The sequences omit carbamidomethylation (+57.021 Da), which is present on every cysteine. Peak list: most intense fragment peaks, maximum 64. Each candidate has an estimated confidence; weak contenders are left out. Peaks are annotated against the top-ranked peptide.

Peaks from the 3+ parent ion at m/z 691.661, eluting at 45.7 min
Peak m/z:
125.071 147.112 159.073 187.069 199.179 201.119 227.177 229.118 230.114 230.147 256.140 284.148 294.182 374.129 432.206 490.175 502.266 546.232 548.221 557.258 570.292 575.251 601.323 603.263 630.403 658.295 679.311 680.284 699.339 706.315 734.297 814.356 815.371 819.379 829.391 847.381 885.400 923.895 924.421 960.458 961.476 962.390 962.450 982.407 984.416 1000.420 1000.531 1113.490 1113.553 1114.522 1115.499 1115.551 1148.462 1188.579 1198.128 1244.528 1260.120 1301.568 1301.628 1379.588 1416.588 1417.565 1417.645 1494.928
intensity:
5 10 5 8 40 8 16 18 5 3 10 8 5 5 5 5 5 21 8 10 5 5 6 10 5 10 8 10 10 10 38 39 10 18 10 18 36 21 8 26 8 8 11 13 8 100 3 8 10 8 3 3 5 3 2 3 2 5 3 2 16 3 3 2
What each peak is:
ion	m/z
y1 +K	147.112
y2 +F	294.182
y4 +EF	570.292
y5 +E	699.339
y6 +D	814.356
y7 +A	885.400
y8 +D	1000.420
y9 +L	1113.490
y9++	557.258
y10 +M	1244.528
y11 +G	1301.568
y12 +D	1416.588
y15++ +PWF	923.895
b2 +LL	227.177
b8	960.458
b10 +LD	1188.579
y8-H2O	982.407
a2	199.179
int(DA)	187.069
int(LD)	229.118
int(PWFD)	546.232
int(PWFDGM)	734.297
Best match: LLPWFDGMLDADEEFFK, probability 0.99
Mods: none; Calculated mass: 2071.9601 Da; Explained intensity: 61%; Stretches of unproven order: P3-F5, E14-F15

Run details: Conditions of this sample: organism: Schwanniomyces etchellsii; strain: CECT 11406; material: yeast cells. Proteolysis: trypsin. Acquisition instrument: TripleTOF 6600+.